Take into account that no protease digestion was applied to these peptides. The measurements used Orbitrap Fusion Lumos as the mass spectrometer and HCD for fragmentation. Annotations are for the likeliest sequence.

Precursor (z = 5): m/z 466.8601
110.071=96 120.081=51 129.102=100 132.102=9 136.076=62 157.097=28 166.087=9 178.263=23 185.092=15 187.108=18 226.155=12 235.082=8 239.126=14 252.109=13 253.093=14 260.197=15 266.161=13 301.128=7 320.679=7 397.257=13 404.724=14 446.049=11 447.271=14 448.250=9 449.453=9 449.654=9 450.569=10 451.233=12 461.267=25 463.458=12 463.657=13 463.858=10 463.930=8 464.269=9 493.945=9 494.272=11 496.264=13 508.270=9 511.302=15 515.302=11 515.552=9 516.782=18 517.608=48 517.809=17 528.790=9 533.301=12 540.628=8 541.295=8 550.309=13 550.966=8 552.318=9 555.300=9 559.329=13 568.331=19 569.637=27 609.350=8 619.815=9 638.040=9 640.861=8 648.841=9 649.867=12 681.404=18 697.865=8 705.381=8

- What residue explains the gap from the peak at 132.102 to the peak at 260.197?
  The match is lysine (K): gap 128.095, residue mass 128.095.

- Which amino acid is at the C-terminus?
  The residue is leucine or isoleucine (L/I).

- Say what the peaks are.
  132.10	y1
260.20	y2
397.26	y3
511.30	y4
681.40	y6
448.25	y8++
516.78	y9++
648.84	y11++
705.38	y12++
449.45	y20^5
185.09	b2
157.10	b3++
320.68	b6++
404.72	b8++
461.27	b9++
517.81	b10++
568.33	b11++
649.87	b12++
517.61	b14+++
569.64	b16+++
494.27	y4-NH3
508.27	y9-NH3++
559.33	b11-H2O++
640.86	b12-H2O++
463.46	prec-NH3^5
226.16	internal PK
252.11	internal NH
253.09	internal HD
266.16	internal HK
301.13	internal YH
110.07	imm(H)
136.08	imm(Y)
449.65	y20^5 iso1
463.66	prec-NH3^5 iso1
463.86	prec-NH3^5 iso2

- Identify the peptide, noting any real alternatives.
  {"SPKGNRPAILTYHDVGLNHKL": "99%"}